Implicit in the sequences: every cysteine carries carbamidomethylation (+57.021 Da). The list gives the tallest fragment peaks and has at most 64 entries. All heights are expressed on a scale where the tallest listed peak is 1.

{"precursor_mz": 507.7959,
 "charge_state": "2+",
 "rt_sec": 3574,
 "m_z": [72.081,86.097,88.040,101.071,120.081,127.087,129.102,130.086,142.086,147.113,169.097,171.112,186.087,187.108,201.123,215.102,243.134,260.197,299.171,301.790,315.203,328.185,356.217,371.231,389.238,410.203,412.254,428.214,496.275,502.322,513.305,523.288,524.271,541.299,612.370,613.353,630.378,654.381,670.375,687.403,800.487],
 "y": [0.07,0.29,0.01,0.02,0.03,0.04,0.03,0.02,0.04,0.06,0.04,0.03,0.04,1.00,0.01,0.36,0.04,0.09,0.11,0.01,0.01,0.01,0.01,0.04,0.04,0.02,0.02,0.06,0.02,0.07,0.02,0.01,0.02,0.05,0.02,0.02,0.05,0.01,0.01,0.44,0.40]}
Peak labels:
147.11 → y1
260.20 → y2
389.24 → y3
502.32 → y4
630.38 → y5
687.40 → y6
800.49 → y7
215.10 → b2
328.19 → b3
129.10 → y1-H2O
130.09 → y1-NH3
371.23 → y3-H2O
612.37 → y5-H2O
613.35 → y5-NH3
670.38 → y6-NH3
88.04 → a1
187.11 → a2
171.11 → int(LG)
186.09 → int(GQ)
243.13 → int(LE)
299.17 → int(LGQ)
356.22 → int(LEL)
412.25 → int(LGQL)
428.21 → int(GQLE)
72.08 → Imm-V
86.10 → Imm-L/I
101.07 → Imm-Q
Top hit: DVLGQLELK (99%)
Matched intensity: 91%
Bonds covered: 7 of 8
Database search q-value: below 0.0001
From protein: Histone acetyltransferase type B catalytic subunit (SMACR_08892, A0A8S9A613)
Position in protein: 421-429
Taxon: Sordaria macrospora
Measured neutral mass: 1013.577 Da
Residues the ladder does not order: D1-V2

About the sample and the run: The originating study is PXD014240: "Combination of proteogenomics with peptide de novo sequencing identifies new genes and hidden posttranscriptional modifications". Organism(s): Sordaria macrospora. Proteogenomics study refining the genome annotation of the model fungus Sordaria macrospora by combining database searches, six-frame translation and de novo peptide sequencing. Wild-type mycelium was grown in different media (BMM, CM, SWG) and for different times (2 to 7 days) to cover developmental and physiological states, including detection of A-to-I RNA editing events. enzyme=trypsin.